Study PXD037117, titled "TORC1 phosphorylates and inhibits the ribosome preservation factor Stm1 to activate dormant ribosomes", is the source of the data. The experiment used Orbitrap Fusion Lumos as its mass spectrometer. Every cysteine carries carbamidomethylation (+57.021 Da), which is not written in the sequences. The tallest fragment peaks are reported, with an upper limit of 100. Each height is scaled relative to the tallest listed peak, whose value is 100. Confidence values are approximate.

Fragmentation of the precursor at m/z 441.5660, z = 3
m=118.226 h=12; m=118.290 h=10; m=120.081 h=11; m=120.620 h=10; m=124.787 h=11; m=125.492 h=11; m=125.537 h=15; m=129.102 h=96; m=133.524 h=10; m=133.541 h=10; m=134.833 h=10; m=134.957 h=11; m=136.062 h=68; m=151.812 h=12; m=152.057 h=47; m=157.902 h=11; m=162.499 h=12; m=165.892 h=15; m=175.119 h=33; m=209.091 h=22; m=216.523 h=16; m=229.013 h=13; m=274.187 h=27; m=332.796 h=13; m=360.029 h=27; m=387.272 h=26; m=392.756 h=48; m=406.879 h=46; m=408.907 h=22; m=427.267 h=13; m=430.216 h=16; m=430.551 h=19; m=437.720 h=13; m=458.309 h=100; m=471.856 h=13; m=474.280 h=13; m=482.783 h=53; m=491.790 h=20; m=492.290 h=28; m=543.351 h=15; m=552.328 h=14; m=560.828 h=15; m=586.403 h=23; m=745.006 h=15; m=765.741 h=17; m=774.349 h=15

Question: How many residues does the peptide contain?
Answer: 11 residues long.

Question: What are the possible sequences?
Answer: NKES[Phospho]PTKAIVR [very strong, 99%]

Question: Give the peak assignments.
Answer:
mz,ion
175.119,y1
274.187,y2
387.272,y3
392.756,y7^2
408.907,prec-H3PO4^3
427.267,y8-H3PO4^2
458.309,y4
491.790,y9-H3PO4^2
586.403,y5

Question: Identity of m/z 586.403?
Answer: At m/z 586.403 the ion is y5, which denotes the last 5 residues (KAIVR), charge 1+.

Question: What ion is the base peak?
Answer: Peak at m/z 458.309, assigned y4: the last 4 residues (AIVR), charge 1+.

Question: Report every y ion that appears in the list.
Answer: y1, y2, y3, y4, y5 and y7.